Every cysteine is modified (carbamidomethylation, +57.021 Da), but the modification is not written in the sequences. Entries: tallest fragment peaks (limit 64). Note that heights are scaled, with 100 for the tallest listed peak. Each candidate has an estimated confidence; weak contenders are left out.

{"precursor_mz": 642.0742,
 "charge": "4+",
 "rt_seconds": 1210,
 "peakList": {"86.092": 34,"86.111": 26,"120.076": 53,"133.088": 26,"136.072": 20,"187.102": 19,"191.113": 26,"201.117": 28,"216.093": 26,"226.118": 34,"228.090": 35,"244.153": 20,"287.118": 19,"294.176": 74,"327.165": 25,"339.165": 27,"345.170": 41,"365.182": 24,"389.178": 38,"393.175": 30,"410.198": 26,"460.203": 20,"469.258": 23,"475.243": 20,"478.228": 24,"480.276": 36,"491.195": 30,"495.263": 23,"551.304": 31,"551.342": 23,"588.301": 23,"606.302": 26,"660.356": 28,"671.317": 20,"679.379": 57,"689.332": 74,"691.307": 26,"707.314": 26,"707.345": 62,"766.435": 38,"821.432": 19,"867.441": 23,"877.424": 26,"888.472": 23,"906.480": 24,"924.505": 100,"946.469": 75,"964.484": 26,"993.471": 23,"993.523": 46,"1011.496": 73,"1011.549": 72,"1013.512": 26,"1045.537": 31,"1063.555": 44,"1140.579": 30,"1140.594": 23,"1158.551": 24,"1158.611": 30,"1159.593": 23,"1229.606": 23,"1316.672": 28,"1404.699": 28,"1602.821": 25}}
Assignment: YGVSAQTIGSVVSSAFSGTSQASVFK 90%
Mods: none; Formula: C113H177N29O39; Calculated monoisotopic mass: 2564.2758 Da; Share of listed intensity explained: 38%; Observed mass: 2564.268 Da
Labelled peaks: y2 (294.18), y4 (480.28), y6 (679.38), y8 (867.44), y10 (1011.50), y12 (1229.61), y13 (1316.67), b5 (478.23), b7 (707.35), b10 (964.48), b11 (1063.56), y9-H2O (906.48), y11-H2O (1140.58), y12-H2O^2+ (606.30), b4-H2O (389.18), b7-H2O (689.33), b10-H2O (946.47), b11-H2O (1045.54), internal SSAF (393.18)

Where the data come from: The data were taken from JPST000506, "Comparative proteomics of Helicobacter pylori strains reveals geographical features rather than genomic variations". Experimental condition: organism: Helicobacter pylori. Enzyme: trypsin.